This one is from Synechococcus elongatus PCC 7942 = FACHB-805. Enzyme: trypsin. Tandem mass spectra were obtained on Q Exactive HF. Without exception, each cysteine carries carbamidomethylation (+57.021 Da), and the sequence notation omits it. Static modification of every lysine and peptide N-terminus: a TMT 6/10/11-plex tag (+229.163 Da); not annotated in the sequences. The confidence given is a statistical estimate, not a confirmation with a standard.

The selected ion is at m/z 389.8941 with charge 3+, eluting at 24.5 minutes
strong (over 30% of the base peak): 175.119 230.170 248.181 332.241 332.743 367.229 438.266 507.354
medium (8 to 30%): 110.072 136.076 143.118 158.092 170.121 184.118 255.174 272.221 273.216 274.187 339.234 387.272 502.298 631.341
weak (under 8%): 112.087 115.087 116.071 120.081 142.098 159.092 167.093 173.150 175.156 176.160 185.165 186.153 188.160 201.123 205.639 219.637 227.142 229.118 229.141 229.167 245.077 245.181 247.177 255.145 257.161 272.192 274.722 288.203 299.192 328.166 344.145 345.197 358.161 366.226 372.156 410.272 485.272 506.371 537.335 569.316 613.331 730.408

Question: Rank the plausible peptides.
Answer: HAVEDLVR
Certainty: 0.99

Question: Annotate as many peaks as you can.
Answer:
- y1, 175.119
- y2, 274.187
- y3, 387.272
- y4, 502.298
- y5, 631.341
- y6, 730.408
- b1, 367.229
- b1++, 184.118
- b2, 438.266
- b2++, 219.637
- b3, 537.335
- y1-NH3, 158.092
- y2-NH3, 257.161
- y4-NH3, 485.272
- y5-H2O, 613.331
- a1, 339.234
- a2, 410.272
- VED internal, 344.145
- EDL internal, 358.161
- Imm-H, 110.072
- Imm-R-NH3, 112.087
- whole tag, 230.170

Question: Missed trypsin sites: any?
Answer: None present.

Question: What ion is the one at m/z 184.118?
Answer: m/z 184.118 = b1++; the first residue (H), charge 2+.